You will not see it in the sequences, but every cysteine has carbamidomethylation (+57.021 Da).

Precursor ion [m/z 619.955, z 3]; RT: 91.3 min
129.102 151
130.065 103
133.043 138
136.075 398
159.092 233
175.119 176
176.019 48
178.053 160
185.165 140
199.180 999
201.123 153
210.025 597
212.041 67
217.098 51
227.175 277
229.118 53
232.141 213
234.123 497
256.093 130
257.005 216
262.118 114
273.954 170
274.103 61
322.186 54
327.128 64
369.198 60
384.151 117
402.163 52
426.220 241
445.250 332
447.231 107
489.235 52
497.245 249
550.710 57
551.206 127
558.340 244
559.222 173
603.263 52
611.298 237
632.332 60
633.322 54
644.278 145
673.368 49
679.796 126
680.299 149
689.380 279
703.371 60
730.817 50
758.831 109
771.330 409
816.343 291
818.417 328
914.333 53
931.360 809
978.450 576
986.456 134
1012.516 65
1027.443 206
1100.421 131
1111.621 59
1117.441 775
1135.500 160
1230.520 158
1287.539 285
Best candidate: ILDGTAGLWCCNAGHGR
Estimated confidence: 99%
Close rivals: none found
Modifications: only the fixed ones | Elemental formula: C77H120N26O24S2 | Calculated monoisotopic mass: 1856.8410 Da | Intensity explained: 52% | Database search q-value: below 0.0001 | Source protein: Probable pyridoxal-dependent aminotransferase (PA5313, Q9HTP1) | Position in protein: 48-64 | Neutral mass: 1856.843 Da
Matched peaks: 175.119 y1; 232.141 y2; 369.198 y3; 426.220 y4; 611.298 y6; 771.330 y7; 931.360 y8; 1117.441 y9; 559.222 y9^2+; 1230.520 y10; 1287.539 y11; 644.278 y11^2+; 679.796 y12^2+; 758.831 y14^2+; 816.343 y15^2+; 227.175 b2; 914.333 y8-NH3; 1100.421 y9-NH3; 550.710 y9-NH3^2+; 199.180 a2; 201.123 int(LD-CO); 229.118 int(LD); 256.093 int(DGT-H2O); 274.103 int(DGT); 133.043 imm. C(cam); 159.092 imm. W; 680.299 y12^2+ isotope

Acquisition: Organism: Pseudomonas aeruginosa PAO1. Experimental condition: strain: PAO1; material: cell lysate; medium: iron-starvation medium. The sample was digested using trypsin. The mass spectrometer was Q Exactive.